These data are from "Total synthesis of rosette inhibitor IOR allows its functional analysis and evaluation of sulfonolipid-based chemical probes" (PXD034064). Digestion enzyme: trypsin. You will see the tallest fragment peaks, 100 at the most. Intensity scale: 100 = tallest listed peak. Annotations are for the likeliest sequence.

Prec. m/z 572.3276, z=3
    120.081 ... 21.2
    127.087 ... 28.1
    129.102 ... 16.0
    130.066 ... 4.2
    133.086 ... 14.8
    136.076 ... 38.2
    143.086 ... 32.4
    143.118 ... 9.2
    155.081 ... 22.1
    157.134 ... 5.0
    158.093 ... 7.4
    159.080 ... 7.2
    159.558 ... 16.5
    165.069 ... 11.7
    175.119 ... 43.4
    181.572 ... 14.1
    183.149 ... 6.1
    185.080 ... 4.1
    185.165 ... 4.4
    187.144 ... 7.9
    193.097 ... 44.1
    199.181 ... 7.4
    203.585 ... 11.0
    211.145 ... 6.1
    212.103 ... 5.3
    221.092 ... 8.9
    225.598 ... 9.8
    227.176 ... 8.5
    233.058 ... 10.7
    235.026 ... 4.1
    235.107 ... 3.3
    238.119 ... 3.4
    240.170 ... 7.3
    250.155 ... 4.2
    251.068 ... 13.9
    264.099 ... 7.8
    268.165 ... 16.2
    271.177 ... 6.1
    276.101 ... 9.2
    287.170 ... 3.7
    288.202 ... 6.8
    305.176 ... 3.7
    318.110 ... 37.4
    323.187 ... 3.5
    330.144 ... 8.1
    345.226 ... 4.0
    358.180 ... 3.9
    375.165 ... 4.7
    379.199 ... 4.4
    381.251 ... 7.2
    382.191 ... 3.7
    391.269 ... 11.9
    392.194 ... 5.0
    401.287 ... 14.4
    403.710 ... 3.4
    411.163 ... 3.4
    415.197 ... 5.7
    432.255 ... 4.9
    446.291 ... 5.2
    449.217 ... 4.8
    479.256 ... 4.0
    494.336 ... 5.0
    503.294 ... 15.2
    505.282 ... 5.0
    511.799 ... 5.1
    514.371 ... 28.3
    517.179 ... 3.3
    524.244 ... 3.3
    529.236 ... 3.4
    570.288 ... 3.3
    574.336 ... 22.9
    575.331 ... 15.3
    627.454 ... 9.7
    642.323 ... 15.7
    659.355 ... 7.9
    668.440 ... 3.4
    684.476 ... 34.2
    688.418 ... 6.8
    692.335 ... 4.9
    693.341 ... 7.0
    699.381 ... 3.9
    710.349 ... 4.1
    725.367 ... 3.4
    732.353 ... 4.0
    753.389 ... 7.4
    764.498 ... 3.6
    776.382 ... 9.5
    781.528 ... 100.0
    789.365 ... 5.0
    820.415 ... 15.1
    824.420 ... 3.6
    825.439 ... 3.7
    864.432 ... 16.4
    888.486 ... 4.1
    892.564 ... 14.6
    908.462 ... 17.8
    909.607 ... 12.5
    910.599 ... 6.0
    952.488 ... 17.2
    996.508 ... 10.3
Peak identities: 175.119 y1 +R, 288.202 y2 +L, 401.287 y3 +L, 514.371 y4 +I, 627.454 y5 +I, 684.476 y6 +G, 781.528 y7 +P, 391.269 y7²⁺, 221.092 b2 +GY, 392.194 b3 +K(+43.01), 449.217 b4 +G, 659.355 b6 +PL, 158.093 y1-NH3, 271.177 y2-NH3, 764.498 y7-NH3, 892.564 y8-NH3, 375.165 b3-NH3, 529.236 b5-NH3, 642.323 b6-NH3, 789.365 b7-NH3, 193.097 a2, 268.165 internal GPL, 358.180 internal PLM(+15.99), 381.251 internal PGII, 494.336 internal PGIIL, 136.076 Imm-Y
Hits:
1) GYK(+43.01)GPLM(+15.99)QPGIILLR (confidence 80%)
2) (+43.01)-GYKGPLM(+15.99)QPGIILLR (confidence 10%)
These differ only in where the modification sits.
Protein's organism: Salpingoeca rosetta; Neutral mass: 1713.961 Da